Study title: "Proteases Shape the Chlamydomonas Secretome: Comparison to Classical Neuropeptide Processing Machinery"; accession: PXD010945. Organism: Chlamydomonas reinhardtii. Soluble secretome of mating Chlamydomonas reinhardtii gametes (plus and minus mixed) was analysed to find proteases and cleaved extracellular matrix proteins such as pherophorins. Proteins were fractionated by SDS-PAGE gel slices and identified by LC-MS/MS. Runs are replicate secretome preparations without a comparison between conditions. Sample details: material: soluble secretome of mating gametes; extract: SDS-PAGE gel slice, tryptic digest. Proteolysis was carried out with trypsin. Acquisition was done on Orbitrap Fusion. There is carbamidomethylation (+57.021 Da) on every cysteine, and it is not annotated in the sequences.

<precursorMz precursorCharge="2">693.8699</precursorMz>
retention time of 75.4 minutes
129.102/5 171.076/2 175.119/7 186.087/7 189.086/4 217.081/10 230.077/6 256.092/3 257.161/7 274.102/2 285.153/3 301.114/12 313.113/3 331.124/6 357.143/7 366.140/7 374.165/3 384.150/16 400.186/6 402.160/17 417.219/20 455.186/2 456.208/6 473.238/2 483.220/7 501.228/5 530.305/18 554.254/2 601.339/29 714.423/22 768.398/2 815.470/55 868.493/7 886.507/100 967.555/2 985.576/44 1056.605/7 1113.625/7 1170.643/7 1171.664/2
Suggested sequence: TDGGAVATLALGGQR
Confidence: 0.99
Runners-up: none found
Modified residues: none
Molecular formula: C57H99N19O21
Precursor mass error: -0.8 ppm
Share of listed intensity explained: 88%
Bonds covered: 11 of 14
From protein: Glutamyl-tRNA(Gln) amidotransferase subunit C, chloroplastic/mitochondrial (GATC, A0A2K3DGR2)
Protein positions: 309-323
Species: Chlamydomonas reinhardtii
Measured neutral mass: 1385.725 Da
Ions assigned: 175.119: y1; 417.219: y4; 530.305: y5; 601.339: y6; 714.423: y7; 815.470: y8; 886.507: y9; 985.576: y10; 1056.605: y11; 1113.625: y12; 217.081: b2; 274.102: b3; 331.124: b4; 402.160: b5; 501.228: b6; 868.493: y9-18; 967.555: y10-18; 256.092: b3-18; 313.113: b4-18; 384.150: b5-18; 483.220: b6-18; 554.254: b7-18; 189.086: a2; 374.165: a5; 186.087: internal-GQ; 230.077: internal-DGG; 285.153: internal-GGAV; 301.114: internal-DGGA